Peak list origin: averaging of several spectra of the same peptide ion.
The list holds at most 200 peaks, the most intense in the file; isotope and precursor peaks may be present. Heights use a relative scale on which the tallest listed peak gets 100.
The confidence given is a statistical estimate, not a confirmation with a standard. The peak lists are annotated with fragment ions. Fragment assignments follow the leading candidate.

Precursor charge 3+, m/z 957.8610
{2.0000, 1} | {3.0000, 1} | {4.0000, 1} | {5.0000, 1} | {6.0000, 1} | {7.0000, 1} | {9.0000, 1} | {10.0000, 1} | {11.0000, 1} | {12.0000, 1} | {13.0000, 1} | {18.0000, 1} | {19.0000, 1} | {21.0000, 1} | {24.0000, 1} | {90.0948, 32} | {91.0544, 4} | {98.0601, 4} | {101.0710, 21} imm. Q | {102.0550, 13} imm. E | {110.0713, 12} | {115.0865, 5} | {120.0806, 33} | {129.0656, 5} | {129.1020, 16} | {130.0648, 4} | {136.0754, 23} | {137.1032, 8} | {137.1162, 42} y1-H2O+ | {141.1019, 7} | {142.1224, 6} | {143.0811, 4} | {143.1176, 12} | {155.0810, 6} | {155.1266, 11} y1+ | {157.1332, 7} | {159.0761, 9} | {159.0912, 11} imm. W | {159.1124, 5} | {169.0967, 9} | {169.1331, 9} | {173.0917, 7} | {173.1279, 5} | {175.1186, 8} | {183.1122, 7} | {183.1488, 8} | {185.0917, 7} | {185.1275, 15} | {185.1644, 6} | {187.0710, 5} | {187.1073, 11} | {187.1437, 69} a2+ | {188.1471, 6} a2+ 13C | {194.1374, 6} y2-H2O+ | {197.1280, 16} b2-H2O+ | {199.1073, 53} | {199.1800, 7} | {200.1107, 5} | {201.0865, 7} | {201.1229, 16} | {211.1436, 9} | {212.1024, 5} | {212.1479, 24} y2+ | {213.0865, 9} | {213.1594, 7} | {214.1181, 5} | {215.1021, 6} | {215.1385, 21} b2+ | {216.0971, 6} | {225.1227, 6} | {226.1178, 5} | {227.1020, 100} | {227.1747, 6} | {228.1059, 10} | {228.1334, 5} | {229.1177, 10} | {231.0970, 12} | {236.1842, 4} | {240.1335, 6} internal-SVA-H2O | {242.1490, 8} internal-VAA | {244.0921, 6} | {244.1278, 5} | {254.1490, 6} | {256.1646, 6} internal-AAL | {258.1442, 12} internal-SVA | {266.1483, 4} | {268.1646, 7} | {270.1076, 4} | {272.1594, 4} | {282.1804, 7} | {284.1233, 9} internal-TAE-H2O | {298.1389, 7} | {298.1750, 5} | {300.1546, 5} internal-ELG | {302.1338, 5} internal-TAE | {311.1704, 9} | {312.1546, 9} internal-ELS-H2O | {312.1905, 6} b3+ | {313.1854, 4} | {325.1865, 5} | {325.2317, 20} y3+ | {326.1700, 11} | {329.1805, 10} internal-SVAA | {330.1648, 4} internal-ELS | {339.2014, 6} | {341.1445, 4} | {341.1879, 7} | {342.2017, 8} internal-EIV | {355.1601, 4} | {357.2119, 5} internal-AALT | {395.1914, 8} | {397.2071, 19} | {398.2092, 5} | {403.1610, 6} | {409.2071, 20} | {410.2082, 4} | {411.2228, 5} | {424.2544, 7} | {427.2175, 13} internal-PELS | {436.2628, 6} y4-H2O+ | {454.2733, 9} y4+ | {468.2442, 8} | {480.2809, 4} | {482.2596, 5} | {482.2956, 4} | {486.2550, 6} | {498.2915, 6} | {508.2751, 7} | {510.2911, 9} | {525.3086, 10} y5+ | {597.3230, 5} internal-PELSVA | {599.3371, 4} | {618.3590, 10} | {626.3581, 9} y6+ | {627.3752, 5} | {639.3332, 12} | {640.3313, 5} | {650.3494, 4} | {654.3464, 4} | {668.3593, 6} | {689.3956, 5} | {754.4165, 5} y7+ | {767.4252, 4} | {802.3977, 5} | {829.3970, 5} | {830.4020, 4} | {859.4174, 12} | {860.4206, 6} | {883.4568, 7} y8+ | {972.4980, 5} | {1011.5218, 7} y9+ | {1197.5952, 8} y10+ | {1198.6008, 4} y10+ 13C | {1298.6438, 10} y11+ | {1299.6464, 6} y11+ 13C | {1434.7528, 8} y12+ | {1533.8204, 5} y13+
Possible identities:
1. TLPELSVAALTEIVK[+8.0142]TWQEQTAELGK[+8.0142] - almost certain
Mods: a heavy SILAC label on K15 and a heavy SILAC label on K26; Calculated mass: 2870.5612 Da; Intensity explained: 34%; Backbone bonds with an ion: 15 of 25; From protein: Galactose-1-phosphate uridylyltransferase (galT, P09148); Location: 118-143; Stretches of unproven order: T1-L2, E4-I13

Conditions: The origin of the sample is Escherichia coli. Acquired with HCD fragmentation.